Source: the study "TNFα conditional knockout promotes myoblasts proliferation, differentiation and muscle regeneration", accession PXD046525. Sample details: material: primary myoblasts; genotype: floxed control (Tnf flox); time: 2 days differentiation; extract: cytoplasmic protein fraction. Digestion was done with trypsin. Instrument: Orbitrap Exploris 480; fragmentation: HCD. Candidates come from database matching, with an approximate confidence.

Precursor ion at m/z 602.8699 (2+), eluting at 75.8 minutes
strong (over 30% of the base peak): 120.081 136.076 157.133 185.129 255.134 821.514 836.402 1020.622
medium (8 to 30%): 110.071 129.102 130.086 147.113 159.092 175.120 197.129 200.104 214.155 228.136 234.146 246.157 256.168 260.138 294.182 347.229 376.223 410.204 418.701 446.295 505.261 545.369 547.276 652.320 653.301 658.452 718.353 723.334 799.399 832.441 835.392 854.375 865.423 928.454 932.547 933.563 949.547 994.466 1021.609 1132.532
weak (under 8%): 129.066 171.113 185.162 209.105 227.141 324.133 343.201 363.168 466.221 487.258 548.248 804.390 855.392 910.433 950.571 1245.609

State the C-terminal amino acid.
Lysine, K.

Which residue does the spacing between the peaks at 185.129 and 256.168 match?
The match is alanine (A): gap 71.039, residue mass 71.037.

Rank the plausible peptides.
{"ALAQYLVVLSK": "99%"}

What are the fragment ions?
157.133 = a2+, 136.076 = imm(Y), 185.129 = b2+, 821.514 = y7+, 1020.622 = y9+, 147.113 = y1+, 129.102 = y1-H2O+, 658.452 = y6+, 446.295 = y4+, 347.229 = y3+, 376.223 = int(YLV), 256.168 = b3+, 545.369 = y5+, 234.146 = y2+, 130.086 = y1-NH3+, 932.547 = y8-NH3+, 363.168 = int(AQY)